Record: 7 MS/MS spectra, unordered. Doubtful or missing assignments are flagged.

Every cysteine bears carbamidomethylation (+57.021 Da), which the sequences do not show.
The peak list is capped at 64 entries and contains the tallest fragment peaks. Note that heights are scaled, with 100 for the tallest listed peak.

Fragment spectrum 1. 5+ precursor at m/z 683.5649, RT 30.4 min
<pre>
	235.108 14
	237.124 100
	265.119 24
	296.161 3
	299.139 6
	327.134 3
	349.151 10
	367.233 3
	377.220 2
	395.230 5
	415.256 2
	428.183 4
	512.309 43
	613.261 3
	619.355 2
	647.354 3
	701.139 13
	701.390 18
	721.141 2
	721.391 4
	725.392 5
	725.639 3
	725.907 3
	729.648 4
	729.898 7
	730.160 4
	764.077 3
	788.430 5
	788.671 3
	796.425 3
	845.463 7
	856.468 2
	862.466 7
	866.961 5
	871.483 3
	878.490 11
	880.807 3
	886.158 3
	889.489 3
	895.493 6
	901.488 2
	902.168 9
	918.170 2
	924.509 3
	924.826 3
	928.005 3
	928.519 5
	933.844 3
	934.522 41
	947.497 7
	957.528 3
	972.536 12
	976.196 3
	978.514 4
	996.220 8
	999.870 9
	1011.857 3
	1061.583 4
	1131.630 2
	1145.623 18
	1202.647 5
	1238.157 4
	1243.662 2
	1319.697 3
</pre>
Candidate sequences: {"TYYANPAVVRPHAQIPQRQYLPNSHPPTVV": "good, 90%"}
Theoretical neutral mass: 3412.7793 Da
Protein's organism: Homo sapiens
Residues the ladder does not order: T1-Y2, V9-I15, P16-L21, P22-H25, P27-V30
Ion assignments: 415.256 y4, 512.309 y5, 947.497 y9, 866.961 y15++, 845.463 y22+++, 878.490 y23+++, 902.168 y24+++, 934.522 y25+++, 972.536 y26+++, 996.220 y27+++, 265.119 b2, 428.183 b3, 613.261 b5, 237.124 a2, 235.108 YA internal, 296.161 PPT internal, 299.139 YY-CO internal, 327.134 YY internal, 349.151 YAN internal, 367.233 PAVV internal, 395.230 PPTV internal

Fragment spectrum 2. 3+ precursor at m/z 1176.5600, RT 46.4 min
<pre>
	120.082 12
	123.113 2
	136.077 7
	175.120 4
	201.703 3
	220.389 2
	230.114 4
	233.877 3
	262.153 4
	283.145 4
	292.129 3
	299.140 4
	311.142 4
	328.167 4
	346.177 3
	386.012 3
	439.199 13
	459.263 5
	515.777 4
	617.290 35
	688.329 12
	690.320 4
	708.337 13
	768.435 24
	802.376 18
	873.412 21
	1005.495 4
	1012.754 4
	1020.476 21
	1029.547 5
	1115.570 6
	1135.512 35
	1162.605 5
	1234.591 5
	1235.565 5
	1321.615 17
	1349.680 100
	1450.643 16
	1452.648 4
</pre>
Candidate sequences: {"FLQEYLDAIKKFYQTSVESTDFANAPEESR picked at isotope +1": "tentative, 40%", "FLQEYLDAIKKFYQ[+0.9840]TSVESTDFANAPEESR": "speculative, 30%", "FLQ[+0.9840]EYLDAIKKFYQTSVESTDFANAPEESR": "speculative, 20%"}
Protein's organism: Homo sapiens
Ion assignments (first sequence): 175.120 y1, 262.153 y2, 617.290 y5, 688.329 y6, 802.376 y7, 873.412 y8, 1020.476 y9, 1135.512 y10, 1452.648 y13, 1029.547 b17-NH3++, 230.114 QT internal, 283.145 NAP internal, 292.129 YQ internal, 311.142 FY internal, 439.199 FYQ internal, 120.082 F immonium, 136.077 Y immonium

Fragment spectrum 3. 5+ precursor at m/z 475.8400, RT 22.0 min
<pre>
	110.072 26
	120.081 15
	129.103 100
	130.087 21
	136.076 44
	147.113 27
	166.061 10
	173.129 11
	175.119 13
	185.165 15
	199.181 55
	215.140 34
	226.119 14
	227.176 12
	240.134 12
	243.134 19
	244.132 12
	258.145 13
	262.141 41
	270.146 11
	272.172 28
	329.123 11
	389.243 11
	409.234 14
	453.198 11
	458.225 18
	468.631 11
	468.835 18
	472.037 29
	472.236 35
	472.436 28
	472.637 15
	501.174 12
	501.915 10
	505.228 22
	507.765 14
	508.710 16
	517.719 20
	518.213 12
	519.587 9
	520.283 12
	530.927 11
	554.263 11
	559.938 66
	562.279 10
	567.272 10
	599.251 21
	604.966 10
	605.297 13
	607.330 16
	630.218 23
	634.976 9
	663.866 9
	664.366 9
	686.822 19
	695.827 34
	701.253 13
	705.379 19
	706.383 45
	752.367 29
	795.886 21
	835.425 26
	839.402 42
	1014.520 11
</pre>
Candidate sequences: {"[+42.0106]-SWRIISSIEQKEENKGGEDK": "good, 90%"}
Theoretical neutral mass: 2374.1765 Da
Protein's organism: Homo sapiens
Residues the ladder does not order: S1-R3, E9-Q10, K11-K15, G16-E18
Ion assignments: 147.113 y1, 262.141 y2, 505.228 y5, 567.272 y10++, 695.827 y12++, 752.367 y13++, 501.915 y13+++, 795.886 y14++, 530.927 y14+++, 839.402 y15++, 559.938 y15+++, 472.236 b3, 129.103 y1-H2O, 130.087 y1-NH3, 244.132 y2-H2O, 686.822 y12-H2O++, 472.436 precursor-NH3^5, 458.225 SIEQ internal, 472.637 precursor-NH3^5 M+1

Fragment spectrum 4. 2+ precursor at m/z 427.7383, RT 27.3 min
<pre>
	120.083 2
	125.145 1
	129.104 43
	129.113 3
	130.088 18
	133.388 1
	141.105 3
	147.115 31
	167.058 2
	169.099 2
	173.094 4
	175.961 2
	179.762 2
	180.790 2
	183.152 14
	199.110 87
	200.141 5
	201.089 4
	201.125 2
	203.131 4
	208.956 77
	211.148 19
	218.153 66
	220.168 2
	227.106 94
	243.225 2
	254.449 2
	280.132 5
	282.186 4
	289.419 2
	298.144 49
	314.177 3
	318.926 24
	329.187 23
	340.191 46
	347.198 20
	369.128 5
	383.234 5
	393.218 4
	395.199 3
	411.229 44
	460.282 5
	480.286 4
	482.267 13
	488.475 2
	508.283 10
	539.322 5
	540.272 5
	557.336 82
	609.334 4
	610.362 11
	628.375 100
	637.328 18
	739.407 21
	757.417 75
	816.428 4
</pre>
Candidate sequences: {"PEAPLEAK": "firm, 99%"}
Theoretical neutral mass: 853.4545 Da
Protein's organism: Homo sapiens
Residues the ladder does not order: none
Ion assignments: 147.115 y1, 218.153 y2, 347.198 y3, 460.282 y4, 557.336 y5, 628.375 y6, 757.417 y7, 227.106 b2, 298.144 b3, 395.199 b4, 508.283 b5, 637.328 b6, 129.104 y1-H2O, 130.088 y1-NH3, 200.141 y2-H2O, 201.125 y2-NH3, 329.187 y3-H2O, 539.322 y5-H2O, 610.362 y6-H2O, 739.407 y7-H2O, 280.132 b3-H2O, 199.110 a2, 480.286 a5, 609.334 a6, 141.105 AP-CO internal, 169.099 AP internal, 173.094 EA-CO internal, 183.152 PL-CO internal, 201.089 EA internal, 211.148 PL internal, 282.186 APL internal, 314.177 LEA internal, 340.191 PLE internal, 411.229 EAPL internal

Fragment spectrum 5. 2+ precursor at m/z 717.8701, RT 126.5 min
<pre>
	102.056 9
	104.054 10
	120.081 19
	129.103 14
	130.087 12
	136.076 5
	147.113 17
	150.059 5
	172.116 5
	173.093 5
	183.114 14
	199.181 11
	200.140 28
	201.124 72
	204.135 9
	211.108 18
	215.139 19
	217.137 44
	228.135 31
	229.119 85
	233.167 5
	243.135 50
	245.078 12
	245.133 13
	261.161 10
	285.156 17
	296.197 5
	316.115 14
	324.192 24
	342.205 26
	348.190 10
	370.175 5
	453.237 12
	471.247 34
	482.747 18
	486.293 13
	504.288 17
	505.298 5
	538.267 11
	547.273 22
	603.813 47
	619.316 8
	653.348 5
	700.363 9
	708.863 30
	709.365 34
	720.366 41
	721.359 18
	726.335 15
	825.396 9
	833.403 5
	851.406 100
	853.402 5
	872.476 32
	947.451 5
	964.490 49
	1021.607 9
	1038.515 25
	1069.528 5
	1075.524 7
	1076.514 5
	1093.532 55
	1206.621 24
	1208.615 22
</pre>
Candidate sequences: {"EVIEIMTDRGSGK": "firm, 99%"}
Theoretical neutral mass: 1433.7184 Da
Residues the ladder does not order: G10-S11
Ion assignments: 147.113 y1, 204.135 y2, 348.190 y4, 504.288 y5, 619.316 y6, 720.366 y7, 851.406 y8, 964.490 y9, 482.747 y9++, 1093.532 y10, 547.273 y10++, 1206.621 y11, 603.813 y11++, 653.348 y12++, 229.119 b2, 342.205 b3, 471.247 b4, 129.103 y1-H2O, 130.087 y1-NH3, 833.403 y8-H2O, 1075.524 y10-H2O, 1076.514 y10-NH3, 538.267 y10-H2O++, 211.108 b2-H2O, 324.192 b3-H2O, 453.237 b4-H2O, 1069.528 b9-H2O, 102.056 a1, 201.124 a2, 708.863 precursor-H2O++, 709.365 precursor-NH3++, 215.139 IE-CO internal, 217.137 IM-CO internal, 243.135 IE internal, 245.133 IM internal, 104.054 M immonium

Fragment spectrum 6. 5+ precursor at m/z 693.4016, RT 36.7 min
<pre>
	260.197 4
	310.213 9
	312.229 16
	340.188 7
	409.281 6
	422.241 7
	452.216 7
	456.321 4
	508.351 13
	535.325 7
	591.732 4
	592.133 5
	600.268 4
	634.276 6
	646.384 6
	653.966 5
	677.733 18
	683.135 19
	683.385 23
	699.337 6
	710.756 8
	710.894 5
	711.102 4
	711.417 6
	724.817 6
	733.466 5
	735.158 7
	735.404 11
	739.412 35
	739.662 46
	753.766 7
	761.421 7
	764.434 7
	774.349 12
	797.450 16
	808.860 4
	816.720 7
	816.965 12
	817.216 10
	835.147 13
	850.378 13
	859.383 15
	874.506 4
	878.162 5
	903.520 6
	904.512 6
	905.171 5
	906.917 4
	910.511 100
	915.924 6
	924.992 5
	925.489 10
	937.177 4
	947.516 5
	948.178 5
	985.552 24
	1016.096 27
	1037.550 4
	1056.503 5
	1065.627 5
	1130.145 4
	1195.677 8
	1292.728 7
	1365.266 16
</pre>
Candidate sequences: {"VVLPVPQPEIMEVPKAKDTVYTKGRVMPVLK picked at isotope +1": "good, 90%"}
Theoretical neutral mass: 3460.9554 Da
Protein's organism: Homo sapiens
Residues the ladder does not order: V1-L3, P6-Q7, P14-K15, A16-V20, Y21-M27, P28-V29, L30-K31
Ion assignments: 260.197 y2, 456.321 y4, 646.384 y11++, 903.520 y16++, 1016.096 y18++, 677.733 y18+++, 1065.627 y19++, 710.756 y19+++, 1130.145 y20++, 753.766 y20+++, 1195.677 y21++, 797.450 y21+++, 835.147 y22+++, 878.162 y23+++, 1365.266 y24++, 910.511 y24+++, 985.552 y26+++, 312.229 b3, 409.281 b4, 508.351 b5, 733.466 b7, 310.213 VLP internal, 340.188 PEI internal, 422.241 PVPQ internal, 452.216 PQPE internal, 600.268 PEIME internal, 699.337 PEIMEV internal

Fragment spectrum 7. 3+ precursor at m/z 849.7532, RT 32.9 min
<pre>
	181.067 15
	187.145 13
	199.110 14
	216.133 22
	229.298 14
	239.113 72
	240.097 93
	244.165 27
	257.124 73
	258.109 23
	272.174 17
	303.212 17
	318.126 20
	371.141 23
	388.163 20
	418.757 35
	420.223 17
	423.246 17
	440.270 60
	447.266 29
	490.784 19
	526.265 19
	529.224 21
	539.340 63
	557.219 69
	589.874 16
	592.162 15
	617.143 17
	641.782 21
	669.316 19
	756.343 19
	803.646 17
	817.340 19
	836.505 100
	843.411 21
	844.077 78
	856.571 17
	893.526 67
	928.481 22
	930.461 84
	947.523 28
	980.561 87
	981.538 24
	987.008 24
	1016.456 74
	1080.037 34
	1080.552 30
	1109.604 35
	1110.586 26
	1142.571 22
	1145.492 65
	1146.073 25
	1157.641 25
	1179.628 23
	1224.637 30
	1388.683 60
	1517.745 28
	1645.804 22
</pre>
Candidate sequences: {"QQMWISKQEYDESGPSIVHRK picked at isotope +1": "good, 90%"}
Theoretical neutral mass: 2545.2384 Da
Residues the ladder does not order: S6-Y10, P15-I17, R20-K21
Ion assignments: 303.212 y2, 440.270 y3, 539.340 y4, 836.505 y7, 418.757 y7++, 893.526 y8, 447.266 y8++, 980.561 y9, 490.784 y9++, 1109.604 y10, 1224.637 y11, 930.461 y16++, 987.008 y17++, 1080.037 y18++, 257.124 b2, 388.163 b3, 423.246 y3-NH3, 239.113 b2-H2O, 240.097 b2-NH3, 371.141 b3-NH3, 557.219 b4-NH3, 669.316 b5-H2O, 756.343 b6-H2O, 843.411 precursor-H2O+++, 216.133 SK internal, 258.109 QE internal, 318.126 MW internal

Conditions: The sample was taken from Homo sapiens. Fragmentation type: HCD.